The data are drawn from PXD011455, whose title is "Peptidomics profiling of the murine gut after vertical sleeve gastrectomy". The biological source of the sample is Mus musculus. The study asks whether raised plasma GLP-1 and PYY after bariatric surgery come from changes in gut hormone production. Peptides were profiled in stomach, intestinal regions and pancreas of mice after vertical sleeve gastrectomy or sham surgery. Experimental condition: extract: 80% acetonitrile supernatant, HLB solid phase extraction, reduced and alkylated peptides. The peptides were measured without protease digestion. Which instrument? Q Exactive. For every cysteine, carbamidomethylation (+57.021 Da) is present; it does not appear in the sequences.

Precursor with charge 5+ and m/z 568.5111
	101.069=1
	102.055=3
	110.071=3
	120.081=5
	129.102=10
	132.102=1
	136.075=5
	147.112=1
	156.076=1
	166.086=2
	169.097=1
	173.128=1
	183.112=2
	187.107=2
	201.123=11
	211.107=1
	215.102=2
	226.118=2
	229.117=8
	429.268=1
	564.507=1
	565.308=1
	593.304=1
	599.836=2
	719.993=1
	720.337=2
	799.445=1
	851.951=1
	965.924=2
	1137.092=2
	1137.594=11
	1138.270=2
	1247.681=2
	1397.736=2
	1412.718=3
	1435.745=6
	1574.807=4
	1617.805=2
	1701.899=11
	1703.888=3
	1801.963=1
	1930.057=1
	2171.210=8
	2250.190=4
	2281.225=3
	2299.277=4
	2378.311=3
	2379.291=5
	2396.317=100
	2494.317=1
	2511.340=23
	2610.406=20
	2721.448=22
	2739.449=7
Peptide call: VEVDPQIQKVKSQEREQIKSLNDK
Estimated probability: 90%
Runners-up: none
Modified residues: none
Mass error: -2.0 ppm
Cleavages seen: 11 of 23
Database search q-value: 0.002
Protein: Keratin, type II cytoskeletal 1 (Krt1, P04104)
Position in protein: 175-198
Measured neutral mass: 2837.519 Da
Ion assignments: y1 147.11; y13 1574.81; y14^2 851.95; y15 1801.96; y16 1930.06; y18 2171.21; y19 2299.28; y20 2396.32; y20^3 799.45; y21 2511.34; y22 2610.41; y23 2739.45; b2 229.12; y1-18 129.10; y20-18 2378.31; y20-17 2379.29; y21-17 2494.32; y23-18 2721.45; b2-18 211.11; a2 201.12; int(VD-28) 187.11; int(VD) 215.10; int(PQ) 226.12; Q immonium 101.07; E immonium 102.06